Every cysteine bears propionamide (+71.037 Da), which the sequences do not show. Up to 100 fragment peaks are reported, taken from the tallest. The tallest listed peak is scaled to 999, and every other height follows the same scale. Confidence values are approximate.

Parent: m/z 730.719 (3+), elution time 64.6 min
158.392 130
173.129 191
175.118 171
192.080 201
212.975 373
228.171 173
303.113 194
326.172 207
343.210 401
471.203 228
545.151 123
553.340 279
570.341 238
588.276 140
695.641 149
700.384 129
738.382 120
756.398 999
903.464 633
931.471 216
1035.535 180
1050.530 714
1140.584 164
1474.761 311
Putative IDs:
1. CQSVVKPDIVFFGENLPAR: very strong
Molecular formula: C99H156N26O28S | Matched intensity: 68% | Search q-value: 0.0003 | Protein match: NAD-dependent protein deacetylase sirtuin-2 (SIRT2, F6QK60) | Taxon: Bos taurus | Measured neutral mass: 2189.135 Da
Peak identities: {"175.118": "y1", "228.171": "int. VK", "303.113": "b2", "326.172": "int. PDI", "343.210": "y3", "471.203": "b4-H2O", "570.341": "y5", "588.276": "b5", "738.382": "y7-H2O", "756.398": "y7", "903.464": "y8", "1050.530": "y9", "1474.761": "y13"}

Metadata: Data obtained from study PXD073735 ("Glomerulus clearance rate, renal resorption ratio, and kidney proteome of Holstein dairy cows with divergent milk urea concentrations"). The sample was prepared from Bos taurus. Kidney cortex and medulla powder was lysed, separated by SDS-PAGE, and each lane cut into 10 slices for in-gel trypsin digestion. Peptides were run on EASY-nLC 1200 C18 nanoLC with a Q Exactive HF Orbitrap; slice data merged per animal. Sample details: strain: German Holstein; material: kidney cortex and medulla; medium: total mixed ration, 15% crude protein. The proteins were cleaved with trypsin. Spectrometer: Q Exactive HF.